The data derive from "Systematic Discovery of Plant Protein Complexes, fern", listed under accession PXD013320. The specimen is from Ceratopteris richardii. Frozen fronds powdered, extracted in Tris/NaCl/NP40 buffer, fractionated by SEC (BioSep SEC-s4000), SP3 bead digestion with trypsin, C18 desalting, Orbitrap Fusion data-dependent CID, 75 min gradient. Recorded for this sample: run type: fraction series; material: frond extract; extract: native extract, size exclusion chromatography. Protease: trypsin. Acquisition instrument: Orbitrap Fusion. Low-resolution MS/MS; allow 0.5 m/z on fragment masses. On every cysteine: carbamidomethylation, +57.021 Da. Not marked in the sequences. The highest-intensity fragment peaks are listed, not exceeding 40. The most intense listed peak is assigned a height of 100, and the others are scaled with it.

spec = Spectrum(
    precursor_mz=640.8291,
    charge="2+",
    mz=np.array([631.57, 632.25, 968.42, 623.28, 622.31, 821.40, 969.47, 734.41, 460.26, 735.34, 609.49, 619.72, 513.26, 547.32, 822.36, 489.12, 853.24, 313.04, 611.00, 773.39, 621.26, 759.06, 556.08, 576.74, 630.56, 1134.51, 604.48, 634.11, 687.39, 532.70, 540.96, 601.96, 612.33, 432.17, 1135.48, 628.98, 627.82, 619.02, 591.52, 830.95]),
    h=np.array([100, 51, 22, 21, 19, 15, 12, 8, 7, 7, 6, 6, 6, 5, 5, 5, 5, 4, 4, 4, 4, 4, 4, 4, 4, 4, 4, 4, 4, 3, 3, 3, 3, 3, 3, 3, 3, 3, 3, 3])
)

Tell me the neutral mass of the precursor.
Result 1279.644 Da; calc: (m/z − 1.00728) × 2.

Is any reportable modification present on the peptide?
None to report.

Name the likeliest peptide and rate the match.
GAAIFSGTSNEVK (99%)

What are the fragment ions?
[(313.04, "b4"), (432.17, "a5"), (460.26, "b5"), (489.12, "y4"), (547.32, "b6"), (612.33, "y12^2+"), (631.57, "parent-18^2+"), (687.39, "b8-18"), (734.41, "y7"), (821.40, "y8"), (822.36, "y8 M+1"), (968.42, "y9"), (969.47, "y9 M+1"), (1134.51, "b12")]

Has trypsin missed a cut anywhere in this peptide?
No, none.

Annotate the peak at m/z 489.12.
The peak at m/z 489.12 is the ion y4, which here means the last 4 residues (NEVK), charge 1+.

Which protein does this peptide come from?
Solanesyl diphosphate synthase (KP509_06G085500, A0A8T2UQ10), residues 294 to 306.